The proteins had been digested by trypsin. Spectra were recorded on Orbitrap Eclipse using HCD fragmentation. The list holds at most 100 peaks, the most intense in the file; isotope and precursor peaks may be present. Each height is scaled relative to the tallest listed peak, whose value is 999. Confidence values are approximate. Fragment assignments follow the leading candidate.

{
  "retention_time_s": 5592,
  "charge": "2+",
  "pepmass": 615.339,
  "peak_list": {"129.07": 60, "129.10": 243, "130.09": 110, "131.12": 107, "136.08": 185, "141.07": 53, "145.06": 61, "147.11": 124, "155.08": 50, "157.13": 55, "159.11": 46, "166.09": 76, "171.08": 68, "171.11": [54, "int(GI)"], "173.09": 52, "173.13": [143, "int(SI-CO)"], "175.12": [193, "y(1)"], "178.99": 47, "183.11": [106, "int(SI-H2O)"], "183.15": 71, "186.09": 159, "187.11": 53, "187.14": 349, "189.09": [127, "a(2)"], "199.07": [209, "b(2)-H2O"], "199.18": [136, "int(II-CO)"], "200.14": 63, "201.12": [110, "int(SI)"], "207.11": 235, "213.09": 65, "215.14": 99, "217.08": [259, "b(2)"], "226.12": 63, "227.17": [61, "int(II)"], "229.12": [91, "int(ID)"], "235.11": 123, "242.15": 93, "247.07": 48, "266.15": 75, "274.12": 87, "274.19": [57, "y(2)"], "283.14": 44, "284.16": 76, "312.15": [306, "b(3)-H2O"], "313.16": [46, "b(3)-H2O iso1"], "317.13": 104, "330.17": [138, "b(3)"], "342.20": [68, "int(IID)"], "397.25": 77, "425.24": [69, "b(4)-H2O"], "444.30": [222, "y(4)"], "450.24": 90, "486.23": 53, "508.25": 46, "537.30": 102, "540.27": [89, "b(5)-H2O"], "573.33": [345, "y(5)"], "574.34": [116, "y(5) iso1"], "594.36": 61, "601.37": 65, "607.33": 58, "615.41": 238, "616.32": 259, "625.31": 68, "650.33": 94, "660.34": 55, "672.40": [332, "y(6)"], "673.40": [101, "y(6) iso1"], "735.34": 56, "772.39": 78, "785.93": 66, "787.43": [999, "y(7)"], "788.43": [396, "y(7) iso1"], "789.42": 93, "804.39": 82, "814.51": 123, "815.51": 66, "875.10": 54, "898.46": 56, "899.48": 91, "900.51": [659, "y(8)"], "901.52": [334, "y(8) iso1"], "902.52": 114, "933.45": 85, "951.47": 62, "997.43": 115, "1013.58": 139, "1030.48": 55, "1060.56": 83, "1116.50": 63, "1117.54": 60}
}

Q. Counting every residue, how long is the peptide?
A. It contains 11 residues.

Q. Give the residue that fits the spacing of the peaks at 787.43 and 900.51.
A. Measured gap 113.08 versus residue mass 113.08: a match to leucine or isoleucine (L/I).

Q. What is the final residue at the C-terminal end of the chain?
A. R, arginine.

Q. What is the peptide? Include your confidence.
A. ESIIDVEGIVR 99%

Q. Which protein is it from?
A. Aspartate--tRNA ligase, cytoplasmic (Dars1, A0A8C2N5R4), residues 111 to 121; it is shared, with other genes numbering 1.

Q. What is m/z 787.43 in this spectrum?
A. m/z 787.43 is y(7): the last 7 residues (DVEGIVR), charge 1+.

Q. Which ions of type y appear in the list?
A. y1, y2, y4, y5, y6, y7 and y8.